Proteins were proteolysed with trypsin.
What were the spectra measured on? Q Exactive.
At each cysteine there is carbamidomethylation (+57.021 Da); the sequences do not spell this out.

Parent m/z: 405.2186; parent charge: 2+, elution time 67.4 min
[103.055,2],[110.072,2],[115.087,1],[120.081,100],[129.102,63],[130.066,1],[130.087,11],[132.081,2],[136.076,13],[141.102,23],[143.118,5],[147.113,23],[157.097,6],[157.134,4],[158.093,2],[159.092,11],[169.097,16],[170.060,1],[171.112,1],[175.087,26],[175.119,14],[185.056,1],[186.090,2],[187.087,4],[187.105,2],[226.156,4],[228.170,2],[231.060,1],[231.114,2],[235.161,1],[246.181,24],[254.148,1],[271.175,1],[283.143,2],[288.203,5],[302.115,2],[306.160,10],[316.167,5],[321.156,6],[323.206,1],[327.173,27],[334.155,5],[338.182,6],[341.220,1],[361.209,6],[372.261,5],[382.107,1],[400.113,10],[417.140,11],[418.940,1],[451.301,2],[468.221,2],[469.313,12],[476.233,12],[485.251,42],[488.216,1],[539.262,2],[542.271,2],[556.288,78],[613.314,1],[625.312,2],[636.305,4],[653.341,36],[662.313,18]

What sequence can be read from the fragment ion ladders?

The precursor ion at m/z 405.2186 carries charge 2+, so its neutral mass is 808.423 Da.

With water plus a proton (19.018) as the starting point, the y ladder from the C-terminus reads:
y1 175.119: +156.101 = R
y2 338.182: +163.063 = Y
y3 485.251: +147.069 = F
y4 556.288: +71.037 = A
y5 653.341: +97.053 = P
Gap between the last y ion and the whole peptide (MH+): 156.09 = maybe R, or G + V; order not shown

b series (read from the N-terminus; start 1.007, a proton):
b? 157.097: +156.090 = maybe R, or G + V; order not shown
b? 254.148: +97.051 = P

These singly charged ions give only part of the sequence: {156.090}PAFYR.

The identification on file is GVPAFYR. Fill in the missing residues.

GV weighs 156.090, for the gap of 156.090.
The whole peptide comes to 808.423 Da, against 808.423 measured.

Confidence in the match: confident
Assigned peaks: 175.119 y1 +R | 338.182 y2 +Y | 485.251 y3 +F | 556.288 y4 +A | 653.341 y5 +P | 327.173 y5^2 | 157.097 b2 +GV | 254.148 b3 +P | 158.093 y1-NH3 | 321.156 y2-NH3 | 468.221 y3-NH3 | 539.262 y4-NH3 | 129.102 a2 | 226.156 a3 | 141.102 internal-PA-CO | 169.097 internal-PA | 316.167 internal-PAF | 120.081 Imm-F | 136.076 Imm-Y